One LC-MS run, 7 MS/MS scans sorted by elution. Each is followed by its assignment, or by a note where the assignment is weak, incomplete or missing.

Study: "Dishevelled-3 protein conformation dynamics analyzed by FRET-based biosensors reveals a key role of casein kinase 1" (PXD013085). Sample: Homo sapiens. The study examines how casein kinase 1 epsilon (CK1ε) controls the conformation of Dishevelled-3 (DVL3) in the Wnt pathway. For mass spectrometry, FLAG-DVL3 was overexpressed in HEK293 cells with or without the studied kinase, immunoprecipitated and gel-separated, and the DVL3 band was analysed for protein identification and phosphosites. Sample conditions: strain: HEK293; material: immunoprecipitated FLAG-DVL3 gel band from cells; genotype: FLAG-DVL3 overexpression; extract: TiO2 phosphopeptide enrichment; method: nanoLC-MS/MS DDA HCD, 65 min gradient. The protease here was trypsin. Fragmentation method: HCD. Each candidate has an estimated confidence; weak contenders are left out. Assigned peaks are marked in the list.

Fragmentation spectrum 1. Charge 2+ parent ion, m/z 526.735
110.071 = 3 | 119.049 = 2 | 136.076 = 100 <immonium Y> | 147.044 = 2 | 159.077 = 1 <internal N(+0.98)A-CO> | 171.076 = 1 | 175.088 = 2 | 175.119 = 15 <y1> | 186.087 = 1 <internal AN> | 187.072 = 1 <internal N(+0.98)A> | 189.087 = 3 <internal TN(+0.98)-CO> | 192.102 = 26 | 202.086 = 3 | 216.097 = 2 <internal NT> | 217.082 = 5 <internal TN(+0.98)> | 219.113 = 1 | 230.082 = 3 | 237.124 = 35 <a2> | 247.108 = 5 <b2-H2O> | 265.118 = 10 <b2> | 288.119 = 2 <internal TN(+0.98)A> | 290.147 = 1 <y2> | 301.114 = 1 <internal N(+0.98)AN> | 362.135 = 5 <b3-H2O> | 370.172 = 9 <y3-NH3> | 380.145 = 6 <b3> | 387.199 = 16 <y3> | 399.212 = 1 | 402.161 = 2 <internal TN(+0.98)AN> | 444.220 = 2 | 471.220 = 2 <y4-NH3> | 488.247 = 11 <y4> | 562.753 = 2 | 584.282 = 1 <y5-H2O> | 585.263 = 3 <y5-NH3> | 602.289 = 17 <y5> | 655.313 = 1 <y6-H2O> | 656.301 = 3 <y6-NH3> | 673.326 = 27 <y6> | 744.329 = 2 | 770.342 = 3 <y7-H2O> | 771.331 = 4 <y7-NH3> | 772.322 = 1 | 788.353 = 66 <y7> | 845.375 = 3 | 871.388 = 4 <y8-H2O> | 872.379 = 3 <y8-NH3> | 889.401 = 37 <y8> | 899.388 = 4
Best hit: YTN(+0.98)ANTPDR
Reliability: firm, 99%
Other contenders: none
Intensity explained: 87%
Species: Bos taurus
Order taken from the database: none

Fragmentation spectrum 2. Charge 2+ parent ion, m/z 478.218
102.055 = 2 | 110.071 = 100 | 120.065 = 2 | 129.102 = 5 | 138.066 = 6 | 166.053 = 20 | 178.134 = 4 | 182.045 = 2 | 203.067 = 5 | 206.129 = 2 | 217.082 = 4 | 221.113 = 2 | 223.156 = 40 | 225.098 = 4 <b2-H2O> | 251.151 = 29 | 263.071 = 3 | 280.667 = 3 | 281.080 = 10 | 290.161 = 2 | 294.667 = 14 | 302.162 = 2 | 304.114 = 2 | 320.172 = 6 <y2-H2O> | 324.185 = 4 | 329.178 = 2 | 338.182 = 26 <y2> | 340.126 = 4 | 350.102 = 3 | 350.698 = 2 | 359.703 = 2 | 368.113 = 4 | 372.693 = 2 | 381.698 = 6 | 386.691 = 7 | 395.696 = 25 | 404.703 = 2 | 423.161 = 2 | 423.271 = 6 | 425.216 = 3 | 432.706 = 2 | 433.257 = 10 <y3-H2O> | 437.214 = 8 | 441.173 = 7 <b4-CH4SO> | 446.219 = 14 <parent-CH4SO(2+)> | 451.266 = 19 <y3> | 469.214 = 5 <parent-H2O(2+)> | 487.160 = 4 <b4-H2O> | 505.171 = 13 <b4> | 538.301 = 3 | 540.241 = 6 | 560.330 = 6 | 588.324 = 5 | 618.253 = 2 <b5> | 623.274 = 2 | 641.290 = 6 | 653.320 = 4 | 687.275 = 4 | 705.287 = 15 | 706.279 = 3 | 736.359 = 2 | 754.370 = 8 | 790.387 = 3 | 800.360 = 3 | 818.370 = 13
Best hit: QNM(+15.99)DIYR
Reliability: tentative, 45%
Other contenders: SLS(+79.97)HLYR [speculative, 10%]

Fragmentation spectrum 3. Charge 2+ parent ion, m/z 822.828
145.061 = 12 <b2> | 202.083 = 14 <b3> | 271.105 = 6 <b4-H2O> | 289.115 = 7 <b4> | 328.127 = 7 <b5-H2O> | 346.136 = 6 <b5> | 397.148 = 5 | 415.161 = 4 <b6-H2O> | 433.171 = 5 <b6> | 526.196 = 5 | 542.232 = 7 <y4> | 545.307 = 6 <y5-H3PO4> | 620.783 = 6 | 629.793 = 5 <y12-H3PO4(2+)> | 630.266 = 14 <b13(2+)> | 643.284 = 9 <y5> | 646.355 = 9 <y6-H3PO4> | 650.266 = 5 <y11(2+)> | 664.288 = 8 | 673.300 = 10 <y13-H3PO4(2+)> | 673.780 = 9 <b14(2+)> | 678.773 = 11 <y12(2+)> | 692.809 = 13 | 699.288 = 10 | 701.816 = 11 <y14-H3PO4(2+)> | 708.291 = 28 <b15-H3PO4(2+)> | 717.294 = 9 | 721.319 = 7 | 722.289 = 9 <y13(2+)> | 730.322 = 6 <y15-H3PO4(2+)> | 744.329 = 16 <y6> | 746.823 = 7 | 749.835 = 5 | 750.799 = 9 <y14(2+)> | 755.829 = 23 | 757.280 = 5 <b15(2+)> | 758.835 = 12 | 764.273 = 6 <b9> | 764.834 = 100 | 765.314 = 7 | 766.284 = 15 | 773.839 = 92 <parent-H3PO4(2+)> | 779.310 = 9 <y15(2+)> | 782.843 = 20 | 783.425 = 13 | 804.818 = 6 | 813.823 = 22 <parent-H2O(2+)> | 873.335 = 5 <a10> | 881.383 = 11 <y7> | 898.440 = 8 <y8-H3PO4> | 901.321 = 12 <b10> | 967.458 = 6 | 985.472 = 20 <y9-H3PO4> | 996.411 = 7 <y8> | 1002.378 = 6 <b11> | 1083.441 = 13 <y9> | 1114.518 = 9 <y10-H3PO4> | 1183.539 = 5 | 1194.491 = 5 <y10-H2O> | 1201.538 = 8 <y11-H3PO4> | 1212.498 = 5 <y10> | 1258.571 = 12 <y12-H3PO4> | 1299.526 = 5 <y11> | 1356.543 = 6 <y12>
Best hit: SGGSGSESDHTTRSS(+79.97)L
Reliability: fair, 80%
Other contenders: SGGSGSESDHTTRS(+79.97)SL [speculative, 15%]
Positional isomers that this scan does not fully resolve.
Species: Homo sapiens

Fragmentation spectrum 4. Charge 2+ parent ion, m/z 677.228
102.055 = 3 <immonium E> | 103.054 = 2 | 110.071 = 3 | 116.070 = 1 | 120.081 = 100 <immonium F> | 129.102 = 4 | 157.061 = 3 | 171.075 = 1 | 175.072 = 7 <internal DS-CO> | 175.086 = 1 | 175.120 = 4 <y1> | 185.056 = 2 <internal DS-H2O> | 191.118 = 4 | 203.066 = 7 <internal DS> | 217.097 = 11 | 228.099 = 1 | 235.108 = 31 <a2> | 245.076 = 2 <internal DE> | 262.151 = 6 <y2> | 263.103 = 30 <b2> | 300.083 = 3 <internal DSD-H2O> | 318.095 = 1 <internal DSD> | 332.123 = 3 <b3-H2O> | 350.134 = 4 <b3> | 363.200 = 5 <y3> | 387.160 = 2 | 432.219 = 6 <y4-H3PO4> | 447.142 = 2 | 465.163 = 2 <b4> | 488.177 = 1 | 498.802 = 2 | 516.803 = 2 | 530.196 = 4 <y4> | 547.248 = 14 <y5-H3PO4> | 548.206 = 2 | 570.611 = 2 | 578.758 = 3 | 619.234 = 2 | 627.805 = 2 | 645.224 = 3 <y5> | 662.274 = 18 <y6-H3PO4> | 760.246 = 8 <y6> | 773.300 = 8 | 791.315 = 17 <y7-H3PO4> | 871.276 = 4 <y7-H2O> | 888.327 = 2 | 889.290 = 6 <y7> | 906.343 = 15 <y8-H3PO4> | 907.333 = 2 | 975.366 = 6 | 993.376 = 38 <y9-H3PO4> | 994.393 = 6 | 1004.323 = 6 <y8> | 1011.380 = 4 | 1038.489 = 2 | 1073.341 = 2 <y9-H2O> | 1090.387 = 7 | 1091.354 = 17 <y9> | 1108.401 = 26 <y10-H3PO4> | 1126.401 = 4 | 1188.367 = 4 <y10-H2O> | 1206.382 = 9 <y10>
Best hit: FDSDEDDS(+79.97)TSR
Reliability: good, 90%
Other contenders: FDSDEDDST(+79.97)SR [speculative, 5%]
Positional isomers that this scan does not fully resolve.
Intensity explained: 82%
Species: Homo sapiens
Order taken from the database: none

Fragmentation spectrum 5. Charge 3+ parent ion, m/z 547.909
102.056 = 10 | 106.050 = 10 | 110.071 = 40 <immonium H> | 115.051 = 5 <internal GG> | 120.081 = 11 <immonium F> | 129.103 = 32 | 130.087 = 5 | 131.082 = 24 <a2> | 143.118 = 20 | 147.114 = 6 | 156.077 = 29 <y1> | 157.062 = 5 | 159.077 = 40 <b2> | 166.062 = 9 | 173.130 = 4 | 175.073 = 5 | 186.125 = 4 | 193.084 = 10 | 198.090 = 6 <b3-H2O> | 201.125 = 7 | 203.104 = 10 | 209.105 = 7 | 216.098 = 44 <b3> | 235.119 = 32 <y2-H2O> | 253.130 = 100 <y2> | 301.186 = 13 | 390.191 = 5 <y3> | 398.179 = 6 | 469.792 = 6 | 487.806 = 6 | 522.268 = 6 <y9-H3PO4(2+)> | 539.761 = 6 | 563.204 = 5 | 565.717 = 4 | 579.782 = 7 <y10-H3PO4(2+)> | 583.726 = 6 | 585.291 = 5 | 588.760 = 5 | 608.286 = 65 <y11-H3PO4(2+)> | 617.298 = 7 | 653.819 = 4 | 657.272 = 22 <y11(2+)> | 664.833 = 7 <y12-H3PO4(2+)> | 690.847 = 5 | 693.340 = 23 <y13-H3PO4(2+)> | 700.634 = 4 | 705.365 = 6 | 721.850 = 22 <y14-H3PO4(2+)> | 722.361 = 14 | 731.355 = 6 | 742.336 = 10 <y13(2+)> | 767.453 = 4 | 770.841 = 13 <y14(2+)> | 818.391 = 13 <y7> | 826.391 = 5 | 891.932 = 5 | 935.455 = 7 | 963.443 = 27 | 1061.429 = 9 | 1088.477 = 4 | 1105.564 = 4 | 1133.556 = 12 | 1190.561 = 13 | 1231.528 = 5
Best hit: TGGIGDS(+79.97)RPPSFHPH
Reliability: good, 90%
Other contenders: TGGIGDSRPPS(+79.97)FHPH [speculative, 5%]
Positional isomers that this scan does not fully resolve.
Intensity explained: 60%
Species: Homo sapiens
Order taken from the database: G5-R8, P9-F12

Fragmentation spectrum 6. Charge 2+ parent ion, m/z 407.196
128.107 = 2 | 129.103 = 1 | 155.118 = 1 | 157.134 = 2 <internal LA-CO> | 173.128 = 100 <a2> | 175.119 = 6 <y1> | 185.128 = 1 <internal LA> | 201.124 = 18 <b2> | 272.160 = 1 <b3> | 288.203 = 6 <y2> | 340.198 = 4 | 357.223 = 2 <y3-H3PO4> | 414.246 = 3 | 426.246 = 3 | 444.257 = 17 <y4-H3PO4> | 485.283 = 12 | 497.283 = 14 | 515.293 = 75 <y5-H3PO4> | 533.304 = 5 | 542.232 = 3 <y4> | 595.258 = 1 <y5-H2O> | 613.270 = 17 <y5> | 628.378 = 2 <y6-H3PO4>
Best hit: SLASS(+79.97)LR
Reliability: fair, 80%
Other contenders: SLAS(+79.97)SLR [speculative, 15%]
Positional isomers that this scan does not fully resolve.

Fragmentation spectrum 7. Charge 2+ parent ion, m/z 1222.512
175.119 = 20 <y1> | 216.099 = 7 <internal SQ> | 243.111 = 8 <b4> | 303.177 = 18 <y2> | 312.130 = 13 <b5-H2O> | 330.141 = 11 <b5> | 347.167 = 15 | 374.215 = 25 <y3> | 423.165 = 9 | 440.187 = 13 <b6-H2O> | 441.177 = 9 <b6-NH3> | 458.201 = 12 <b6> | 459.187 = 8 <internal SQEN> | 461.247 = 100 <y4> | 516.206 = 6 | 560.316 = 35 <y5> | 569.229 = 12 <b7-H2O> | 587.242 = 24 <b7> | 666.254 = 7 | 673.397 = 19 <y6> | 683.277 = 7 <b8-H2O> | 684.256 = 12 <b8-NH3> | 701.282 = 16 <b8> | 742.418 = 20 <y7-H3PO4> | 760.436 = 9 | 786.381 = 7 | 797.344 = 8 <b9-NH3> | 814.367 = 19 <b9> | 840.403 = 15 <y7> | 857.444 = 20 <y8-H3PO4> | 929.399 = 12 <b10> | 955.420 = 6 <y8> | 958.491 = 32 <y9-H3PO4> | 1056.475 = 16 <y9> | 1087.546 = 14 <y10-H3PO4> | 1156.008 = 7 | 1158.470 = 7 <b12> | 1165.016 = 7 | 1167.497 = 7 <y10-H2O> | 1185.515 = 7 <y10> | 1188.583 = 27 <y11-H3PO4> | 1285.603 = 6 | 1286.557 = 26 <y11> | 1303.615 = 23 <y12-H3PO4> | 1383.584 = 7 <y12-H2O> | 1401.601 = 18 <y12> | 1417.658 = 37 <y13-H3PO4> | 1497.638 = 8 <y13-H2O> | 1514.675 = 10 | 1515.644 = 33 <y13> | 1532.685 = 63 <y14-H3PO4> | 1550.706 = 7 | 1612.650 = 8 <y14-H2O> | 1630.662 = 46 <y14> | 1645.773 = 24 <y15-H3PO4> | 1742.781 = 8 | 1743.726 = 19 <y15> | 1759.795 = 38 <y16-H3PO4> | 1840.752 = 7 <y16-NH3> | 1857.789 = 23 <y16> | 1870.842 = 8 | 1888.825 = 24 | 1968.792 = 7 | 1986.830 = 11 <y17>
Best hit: AGGGSQENLDNDTETDS(+79.97)LVSAQR
Reliability: firm, 99%
Other contenders: none
Intensity explained: 88%
Species: Homo sapiens
Order taken from the database: A1-G4